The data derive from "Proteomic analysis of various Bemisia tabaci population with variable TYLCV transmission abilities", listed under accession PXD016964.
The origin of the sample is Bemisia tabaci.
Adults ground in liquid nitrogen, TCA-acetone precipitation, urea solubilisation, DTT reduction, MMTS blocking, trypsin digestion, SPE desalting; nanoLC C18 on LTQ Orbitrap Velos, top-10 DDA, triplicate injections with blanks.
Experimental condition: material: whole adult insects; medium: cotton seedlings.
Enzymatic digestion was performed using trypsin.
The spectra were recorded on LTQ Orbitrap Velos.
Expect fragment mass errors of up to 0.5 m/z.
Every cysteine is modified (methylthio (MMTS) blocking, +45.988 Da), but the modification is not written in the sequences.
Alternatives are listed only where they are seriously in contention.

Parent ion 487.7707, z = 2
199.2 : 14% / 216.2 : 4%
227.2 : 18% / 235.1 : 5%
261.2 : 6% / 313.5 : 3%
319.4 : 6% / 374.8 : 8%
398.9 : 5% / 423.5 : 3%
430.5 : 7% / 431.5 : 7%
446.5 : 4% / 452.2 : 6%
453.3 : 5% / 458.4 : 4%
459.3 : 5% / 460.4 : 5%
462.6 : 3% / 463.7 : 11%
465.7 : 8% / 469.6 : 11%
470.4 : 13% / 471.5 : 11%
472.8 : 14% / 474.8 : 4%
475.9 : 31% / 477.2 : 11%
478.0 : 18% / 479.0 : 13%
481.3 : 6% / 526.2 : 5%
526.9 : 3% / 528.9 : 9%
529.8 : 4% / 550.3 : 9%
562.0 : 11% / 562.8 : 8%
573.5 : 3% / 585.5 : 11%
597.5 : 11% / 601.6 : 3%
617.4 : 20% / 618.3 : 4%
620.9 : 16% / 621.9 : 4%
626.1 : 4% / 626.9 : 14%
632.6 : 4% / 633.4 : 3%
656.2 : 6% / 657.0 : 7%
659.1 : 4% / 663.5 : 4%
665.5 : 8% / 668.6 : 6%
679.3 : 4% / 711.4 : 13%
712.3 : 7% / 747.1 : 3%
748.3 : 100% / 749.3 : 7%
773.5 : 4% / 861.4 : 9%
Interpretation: ILMNELGGK
ID confidence: 99%
Mods: none
Molecular formula: C42H75N11O13S
Monoisotopic mass: 973.5267 Da
Precursor error: +0.2 ppm
Explained intensity: 30%
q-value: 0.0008
Source protein: Uncharacterized protein (BEMITA_LOCUS8825, A0A9P0AC85)
Protein positions: 114-122
Neutral mass: 973.527 Da
Stretches of unproven order: N4-L6, G7-K9
Peaks accounted for:
261.2 → y3
617.4 → y6
748.3 → y7
861.4 → y8
227.2 → b2
199.2 → a2
618.3 → y6 13C
749.3 → y7 13C